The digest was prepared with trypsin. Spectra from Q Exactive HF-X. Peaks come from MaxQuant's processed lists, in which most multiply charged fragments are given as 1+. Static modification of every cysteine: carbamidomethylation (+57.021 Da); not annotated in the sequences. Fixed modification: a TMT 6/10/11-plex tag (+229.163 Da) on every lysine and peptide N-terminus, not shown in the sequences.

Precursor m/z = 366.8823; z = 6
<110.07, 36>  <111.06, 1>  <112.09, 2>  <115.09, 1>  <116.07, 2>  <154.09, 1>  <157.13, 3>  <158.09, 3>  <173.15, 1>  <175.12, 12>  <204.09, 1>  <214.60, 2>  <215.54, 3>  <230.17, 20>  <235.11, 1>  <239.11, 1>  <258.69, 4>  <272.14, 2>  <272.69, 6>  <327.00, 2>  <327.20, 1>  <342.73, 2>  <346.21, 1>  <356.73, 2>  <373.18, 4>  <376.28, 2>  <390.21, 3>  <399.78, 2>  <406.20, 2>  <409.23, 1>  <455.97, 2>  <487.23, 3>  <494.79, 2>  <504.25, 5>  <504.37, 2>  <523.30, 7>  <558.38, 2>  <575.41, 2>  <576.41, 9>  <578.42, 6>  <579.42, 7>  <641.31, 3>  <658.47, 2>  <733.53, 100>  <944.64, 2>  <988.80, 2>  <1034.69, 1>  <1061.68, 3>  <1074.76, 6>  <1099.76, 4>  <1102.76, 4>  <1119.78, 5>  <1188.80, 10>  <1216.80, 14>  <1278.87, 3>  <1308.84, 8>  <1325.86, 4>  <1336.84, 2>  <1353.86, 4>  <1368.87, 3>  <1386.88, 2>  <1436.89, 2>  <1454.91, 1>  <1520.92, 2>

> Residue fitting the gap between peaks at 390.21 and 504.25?
The difference is 114.04, which corresponds to asparagine (N), residue mass 114.04.

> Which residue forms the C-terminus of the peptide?
R = arginine.

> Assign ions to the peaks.
175.12  y1 +R
390.21  y3 +QS
504.25  y4 +N
641.31  y5 +H
658.47  b2 +AK
1102.76  b4 +SK
1216.80  b5 +N
1353.86  b6 +H
1454.91  b7 +T
158.09  y1-NH3
373.18  y3-NH3
487.23  y4-NH3
1336.84  b6-NH3
1436.89  b7-H2O
1074.76  a4
1188.80  a5
1325.86  a6
110.07  immonium H
112.09  immonium R-NH3
230.17  intact tag

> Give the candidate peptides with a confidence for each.
AKSKNHTTHNQSR
Confidence in the match: confident, 99%

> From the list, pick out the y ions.
y1, y3, y4 and y5.

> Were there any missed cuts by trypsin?
The enzyme failed to cut after K2 and K4, giving a count of 2.

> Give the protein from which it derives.
Large ribosomal subunit protein eL29 (RPL29, P47914), residues 2 to 14.

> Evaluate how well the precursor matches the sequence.
The calculated m/z equals 366.8821; accordingly, the error equals +0.4 ppm.